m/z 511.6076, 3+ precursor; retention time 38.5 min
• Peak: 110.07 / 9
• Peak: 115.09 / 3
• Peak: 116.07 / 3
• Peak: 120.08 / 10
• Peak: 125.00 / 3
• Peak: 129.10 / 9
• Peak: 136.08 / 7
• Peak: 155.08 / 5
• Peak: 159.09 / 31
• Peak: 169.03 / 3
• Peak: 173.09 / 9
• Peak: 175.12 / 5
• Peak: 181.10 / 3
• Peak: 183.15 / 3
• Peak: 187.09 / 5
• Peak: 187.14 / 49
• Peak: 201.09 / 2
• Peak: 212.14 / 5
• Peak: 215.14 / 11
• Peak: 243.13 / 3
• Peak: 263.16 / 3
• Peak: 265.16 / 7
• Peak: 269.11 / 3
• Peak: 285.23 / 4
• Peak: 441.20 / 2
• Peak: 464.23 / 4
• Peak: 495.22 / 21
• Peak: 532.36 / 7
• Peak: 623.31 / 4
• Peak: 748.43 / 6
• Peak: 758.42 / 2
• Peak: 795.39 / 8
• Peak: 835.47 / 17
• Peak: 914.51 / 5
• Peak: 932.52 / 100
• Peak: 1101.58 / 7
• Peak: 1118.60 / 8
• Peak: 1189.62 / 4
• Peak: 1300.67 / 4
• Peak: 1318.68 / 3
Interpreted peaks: 159.09 = imm. W | 173.09 = int(EA-CO) | 175.12 = y1 | 187.14 = a2 | 201.09 = int(EA) | 215.14 = b2 | 243.13 = int(LE) | 532.36 = y4 | 748.43 = y6 | 835.47 = y7 | 914.51 = y8-H2O | 932.52 = y8 | 1101.58 = y9-NH3 | 1118.60 = y9 | 1300.67 = y11-H2O | 1318.68 = y11
Best match: TLEAWPSTDKTKR
Certainty: secure, 99%
Also possible: none in contention
Modified residues: none
Formula: C67H109N19O22
Theoretical neutral mass: 1531.7995 Da
Precursor mass error: +1.0 ppm
Bonds covered: 7 of 12
Species: Homo sapiens
Precursor neutral mass: 1531.801 Da

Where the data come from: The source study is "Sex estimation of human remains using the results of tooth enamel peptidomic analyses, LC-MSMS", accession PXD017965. The sample derives from Homo sapiens. Enamel etched with 1.5 M HCl (three 4-min or one 10-min incubation), dried, desalted on SDB-XC StageTips; nanoLC on 50 cm C18 column, Q Exactive Plus, data-dependent HCD MS/MS. The sample: material: tooth enamel (archaeological remains). Digestion protocol: none (no protease).